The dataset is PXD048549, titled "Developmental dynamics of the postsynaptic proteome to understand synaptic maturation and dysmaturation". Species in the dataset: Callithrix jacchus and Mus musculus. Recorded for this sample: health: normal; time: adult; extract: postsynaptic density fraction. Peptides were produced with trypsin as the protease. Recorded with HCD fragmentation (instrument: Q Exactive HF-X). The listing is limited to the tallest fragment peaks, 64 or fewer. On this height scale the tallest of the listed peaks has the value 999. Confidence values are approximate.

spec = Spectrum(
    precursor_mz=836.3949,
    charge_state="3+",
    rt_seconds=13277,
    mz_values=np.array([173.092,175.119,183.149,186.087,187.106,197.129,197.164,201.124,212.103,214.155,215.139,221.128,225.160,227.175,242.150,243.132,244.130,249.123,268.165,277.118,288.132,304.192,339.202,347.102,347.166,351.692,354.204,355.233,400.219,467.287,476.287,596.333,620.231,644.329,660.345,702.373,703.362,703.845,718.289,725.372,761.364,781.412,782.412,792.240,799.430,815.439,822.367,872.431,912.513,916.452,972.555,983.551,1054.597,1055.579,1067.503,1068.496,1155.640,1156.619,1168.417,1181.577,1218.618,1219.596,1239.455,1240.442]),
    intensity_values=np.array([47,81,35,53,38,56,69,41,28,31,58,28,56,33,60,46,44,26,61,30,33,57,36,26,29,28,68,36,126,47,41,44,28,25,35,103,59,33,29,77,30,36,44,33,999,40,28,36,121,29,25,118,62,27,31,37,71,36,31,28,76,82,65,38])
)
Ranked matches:
1. ANC[Carboxymethyl]SDNEFTQALTAAIPPESLTR (confidence 99%)
Formula: C105H167N29O40S
Theoretical neutral mass: 2506.1646 Da
Error: -0.7 ppm
Intensity explained: 58%
Backbone bonds with an ion: 13 of 22
Protein match: MICOS complex subunit MIC60 (IMMT, U3CNY6)
Observed mass: 2506.163 Da
Residues whose order the peaks leave open: A1-N2, S4-E7, F8-Q10, P18-E19, S20-T22
Fragment assignments:
175.119 → y1
476.287 → y4
702.373 → y6
351.692 → y6(2+)
799.430 → y7
400.219 → y7(2+)
912.513 → y8
983.551 → y9
1054.597 → y10
1155.640 → y11
186.087 → b2
347.102 → b3
792.240 → b7
1168.417 → b10
1239.455 → b11
781.412 → y7-H2O
173.092 → int TA
197.129 → int LT-H2O
201.124 → int SL
215.139 → int LT
221.128 → int FT-CO
244.130 → int TAA
249.123 → int FT
277.118 → int EF